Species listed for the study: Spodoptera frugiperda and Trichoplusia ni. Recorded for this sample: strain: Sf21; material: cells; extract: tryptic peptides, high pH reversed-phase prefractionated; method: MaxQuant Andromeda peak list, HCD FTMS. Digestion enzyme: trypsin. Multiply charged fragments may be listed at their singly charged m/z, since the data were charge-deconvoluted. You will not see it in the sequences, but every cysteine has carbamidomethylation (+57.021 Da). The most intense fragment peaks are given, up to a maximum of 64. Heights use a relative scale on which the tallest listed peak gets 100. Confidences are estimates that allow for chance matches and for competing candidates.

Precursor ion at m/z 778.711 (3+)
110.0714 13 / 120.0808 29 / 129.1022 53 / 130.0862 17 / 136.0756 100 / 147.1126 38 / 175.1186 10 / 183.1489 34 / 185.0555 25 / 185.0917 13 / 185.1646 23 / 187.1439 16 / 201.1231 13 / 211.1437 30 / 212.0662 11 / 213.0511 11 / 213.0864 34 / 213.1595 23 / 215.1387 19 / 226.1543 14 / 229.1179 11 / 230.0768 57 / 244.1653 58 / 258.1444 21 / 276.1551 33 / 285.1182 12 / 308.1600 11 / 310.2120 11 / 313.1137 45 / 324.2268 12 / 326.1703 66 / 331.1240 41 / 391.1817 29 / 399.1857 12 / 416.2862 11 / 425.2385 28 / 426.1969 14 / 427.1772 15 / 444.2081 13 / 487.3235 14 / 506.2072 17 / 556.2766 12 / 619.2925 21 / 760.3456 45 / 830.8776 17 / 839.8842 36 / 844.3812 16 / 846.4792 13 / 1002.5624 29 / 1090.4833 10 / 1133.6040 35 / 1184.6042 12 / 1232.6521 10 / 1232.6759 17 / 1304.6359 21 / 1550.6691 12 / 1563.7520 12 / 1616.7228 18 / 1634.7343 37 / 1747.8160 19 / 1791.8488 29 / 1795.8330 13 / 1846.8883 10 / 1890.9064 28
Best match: DNTLVLPILTADSTAYSYNPK, carrying a calcium ion in place of two protons (+37.947 Da) at an undetermined site (tentative)
Neutral mass: 2333.111 Da
Labelled peaks: y1 at 147.1126, y2 at 244.1653, y15^2 at 839.8842, y16 at 1791.8488, y17 at 1890.9064, b2 at 230.0768, b3 at 331.1240, b4 at 444.2081, b12 at 1304.6359, b15 at 1563.7520, y1-H2O at 129.1022, y1-NH3 at 130.0862, y2-H2O at 226.1543, y15-H2O^2 at 830.8776, b2-H2O at 212.0662, b2-NH3 at 213.0511, b3-H2O at 313.1137, b4-H2O at 426.1969, b4-NH3 at 427.1772, b17-H2O at 1795.8330, int(VLP) at 310.2120, int(LPI) at 324.2268, imm(Y) at 136.0756